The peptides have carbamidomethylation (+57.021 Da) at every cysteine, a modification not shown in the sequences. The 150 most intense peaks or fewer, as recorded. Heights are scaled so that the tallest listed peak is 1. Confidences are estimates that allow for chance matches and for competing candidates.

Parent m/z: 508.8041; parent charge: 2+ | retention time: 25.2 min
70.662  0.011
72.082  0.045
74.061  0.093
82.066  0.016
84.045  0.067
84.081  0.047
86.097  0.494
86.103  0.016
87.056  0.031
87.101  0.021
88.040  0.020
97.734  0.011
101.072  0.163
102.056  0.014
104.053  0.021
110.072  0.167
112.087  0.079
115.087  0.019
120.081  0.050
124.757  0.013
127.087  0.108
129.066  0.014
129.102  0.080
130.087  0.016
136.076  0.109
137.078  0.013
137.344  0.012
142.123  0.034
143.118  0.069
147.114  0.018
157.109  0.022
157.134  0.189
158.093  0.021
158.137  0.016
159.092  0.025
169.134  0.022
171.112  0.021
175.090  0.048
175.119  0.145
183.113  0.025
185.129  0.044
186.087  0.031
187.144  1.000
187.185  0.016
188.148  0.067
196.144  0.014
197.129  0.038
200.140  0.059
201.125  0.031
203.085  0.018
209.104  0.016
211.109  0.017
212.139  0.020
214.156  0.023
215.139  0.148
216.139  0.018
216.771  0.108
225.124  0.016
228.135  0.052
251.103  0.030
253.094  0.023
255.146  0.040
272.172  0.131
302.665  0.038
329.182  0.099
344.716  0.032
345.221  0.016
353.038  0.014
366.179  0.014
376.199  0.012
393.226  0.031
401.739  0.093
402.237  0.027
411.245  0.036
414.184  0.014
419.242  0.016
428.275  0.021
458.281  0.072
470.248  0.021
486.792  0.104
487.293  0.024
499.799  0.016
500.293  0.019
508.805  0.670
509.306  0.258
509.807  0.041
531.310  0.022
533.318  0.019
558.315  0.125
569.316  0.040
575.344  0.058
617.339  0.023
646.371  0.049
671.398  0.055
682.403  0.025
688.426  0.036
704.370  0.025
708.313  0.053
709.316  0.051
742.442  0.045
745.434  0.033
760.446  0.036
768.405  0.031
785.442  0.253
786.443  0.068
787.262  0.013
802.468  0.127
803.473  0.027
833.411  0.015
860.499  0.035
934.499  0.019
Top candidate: TINLFRPR
Assignment confidence: 99%
Formula: C46H77N15O11; Calculated mass: 1015.5927 Da; Mass error: +0.9 ppm; Matched intensity: 64%; Cleavages seen: 7 of 7; Source protein: Enoyl-[acyl-carrier-protein] reductase, mitochondrial (EmuJ_000727100, A0A068Y8Y4); Residues: 190-197; Organism: Echinococcus multilocularis
Fragment matches:
a2 187.144
parent 2+ 508.805
imm L/I 86.097
parent 2+ 13C 509.306
y6-NH3 785.442
b2 215.139
y1 175.119
y2 272.172
y6 802.468
y4-NH3 558.315
b3 329.182
a1 74.061
y6 2+ 401.739
imm R-NH3 112.087
y7 2+ 458.281
y6-NH3 13C 786.443
a2 13C 188.148
internal IN-CO 200.140
y4 575.344
y5-NH3 671.398
internal IN 228.135
imm F 120.081
parent 2+ 13C2 509.807
y2-NH3 255.146
b2-H2O 197.129
y3-NH3 411.245
y5 688.426
b6 745.434
y5 2+ 344.716
imm N 87.056
y6-NH3 2+ 393.226
y6 2+ 13C 402.237
y6 13C 803.473
y1-H2O 157.109
y1-NH3 158.093
imm L/I 13C 87.101
y3 428.275
parent-NH3 2+ 500.293
parent-H2O 2+ 499.799

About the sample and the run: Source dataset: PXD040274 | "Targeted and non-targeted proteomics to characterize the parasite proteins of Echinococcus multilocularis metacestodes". The sample analysed here came from Echinococcus multilocularis. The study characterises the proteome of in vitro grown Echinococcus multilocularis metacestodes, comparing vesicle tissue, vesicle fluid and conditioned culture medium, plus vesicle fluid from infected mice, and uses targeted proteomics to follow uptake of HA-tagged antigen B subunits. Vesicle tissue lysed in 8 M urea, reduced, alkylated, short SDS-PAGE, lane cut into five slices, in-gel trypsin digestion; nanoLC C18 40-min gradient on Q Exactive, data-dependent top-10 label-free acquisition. Conditions of this sample: material: metacestode vesicle tissue; method: nanoLC C18, Q Exactive, data-dependent label-free. The digest was prepared with trypsin. Which fragmentation method? HCD.